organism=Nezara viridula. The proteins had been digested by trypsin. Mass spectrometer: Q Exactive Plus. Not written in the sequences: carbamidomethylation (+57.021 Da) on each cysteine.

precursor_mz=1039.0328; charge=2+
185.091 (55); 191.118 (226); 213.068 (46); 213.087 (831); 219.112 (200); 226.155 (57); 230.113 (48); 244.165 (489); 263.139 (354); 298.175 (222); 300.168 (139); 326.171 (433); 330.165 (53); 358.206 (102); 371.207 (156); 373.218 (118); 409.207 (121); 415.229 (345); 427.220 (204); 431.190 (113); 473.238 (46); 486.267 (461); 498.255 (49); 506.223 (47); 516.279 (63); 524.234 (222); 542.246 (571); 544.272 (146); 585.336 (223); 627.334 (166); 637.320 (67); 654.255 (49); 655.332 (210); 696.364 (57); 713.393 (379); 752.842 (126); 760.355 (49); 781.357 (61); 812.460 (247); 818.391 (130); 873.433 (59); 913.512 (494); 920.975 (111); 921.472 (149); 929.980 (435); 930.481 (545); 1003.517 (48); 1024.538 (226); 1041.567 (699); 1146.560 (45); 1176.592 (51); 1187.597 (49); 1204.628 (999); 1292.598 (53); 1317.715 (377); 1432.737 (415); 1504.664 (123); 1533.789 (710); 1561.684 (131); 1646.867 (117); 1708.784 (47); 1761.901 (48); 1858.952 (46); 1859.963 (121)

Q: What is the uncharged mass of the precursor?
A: Multiplying (m/z − 1.00728) by 2 gives a neutral mass of 2076.051 Da.

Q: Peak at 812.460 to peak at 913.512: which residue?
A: Measured gap 101.052 versus residue mass 101.048: a match to threonine (T).

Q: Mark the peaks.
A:
- y2, 244.165
- y3, 358.206
- y4, 415.229
- y5, 486.267
- y6, 585.336
- y7, 713.393
- y8, 812.460
- y9, 913.512
- y10, 1041.567
- y11, 1204.628
- y12, 1317.715
- y13, 1432.737
- y14, 1533.789
- y15, 1646.867
- y16, 1761.901
- y17, 1858.952
- y17++, 929.980
- y18++, 1003.517
- b2, 219.112
- b4, 431.190
- b5, 544.272
- b7, 760.355
- b8, 873.433
- y2-H2O, 226.155
- y7-NH3, 696.364
- y10-NH3, 1024.538
- y11-NH3, 1187.597
- y17-H2O++, 920.975
- y17-NH3++, 921.472
- a2, 191.118
- a5, 516.279
- internal-PD-CO, 185.091
- internal-PD, 213.087
- internal-QT, 230.113
- internal-PDI, 326.171
- internal-DIT, 330.165
- internal-PDIT, 427.220
- internal-FPDI, 473.238
- internal-PDITD, 542.246
- internal-PDITDL, 655.332
- y17++ isotope, 930.481

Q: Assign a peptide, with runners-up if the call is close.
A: AFPDITDLYQTVQVAGNPK
Reliability: 99%

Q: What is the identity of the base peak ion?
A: Peak at m/z 1204.628, assigned y11: the last 11 residues (YQTVQVAGNPK), charge 1+.

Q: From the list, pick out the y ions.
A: y2, y3, y4, y5, y6, y7, y8, y9, y10, y11, y12, y13, y14, y15, y16, y17 and y18.

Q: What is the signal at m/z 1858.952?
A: For m/z 1858.952, the assignment is y17: the last 17 residues (PDITDLYQTVQVAGNPK), charge 1+.

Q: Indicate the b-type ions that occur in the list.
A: b2, b4, b5, b7 and b8.